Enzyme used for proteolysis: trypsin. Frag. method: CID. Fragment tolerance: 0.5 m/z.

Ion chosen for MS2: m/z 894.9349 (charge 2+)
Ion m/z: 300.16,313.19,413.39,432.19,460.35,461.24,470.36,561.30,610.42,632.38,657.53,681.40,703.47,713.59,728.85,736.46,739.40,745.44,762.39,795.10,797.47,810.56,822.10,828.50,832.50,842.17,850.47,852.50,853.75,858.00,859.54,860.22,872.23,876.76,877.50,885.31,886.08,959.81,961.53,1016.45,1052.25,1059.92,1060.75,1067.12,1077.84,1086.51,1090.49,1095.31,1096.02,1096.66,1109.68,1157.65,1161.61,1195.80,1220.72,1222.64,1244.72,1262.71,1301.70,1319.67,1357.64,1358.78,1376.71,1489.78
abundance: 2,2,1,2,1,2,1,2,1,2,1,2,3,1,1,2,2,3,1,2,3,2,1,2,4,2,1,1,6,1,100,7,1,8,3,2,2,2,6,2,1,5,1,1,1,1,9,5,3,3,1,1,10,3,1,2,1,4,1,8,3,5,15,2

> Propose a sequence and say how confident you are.
IGEIGGTAEEEAAEWVK [99%]

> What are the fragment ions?
b(3) 300.16
y(4) 561.30
y(5) 632.38
y(6) 703.47
y(14)-H2O++ 736.46
y(14)++ 745.44
b(9) 828.50
y(7) 832.50
p-H2O++ 886.08
y(8) 961.53
b(11) 1086.51
y(9) 1090.49
y(10) 1161.61
y(11) 1262.71
y(12) 1319.67
b(14) 1357.64
y(13)-H2O 1358.78
y(13) 1376.71

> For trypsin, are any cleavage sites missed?
No.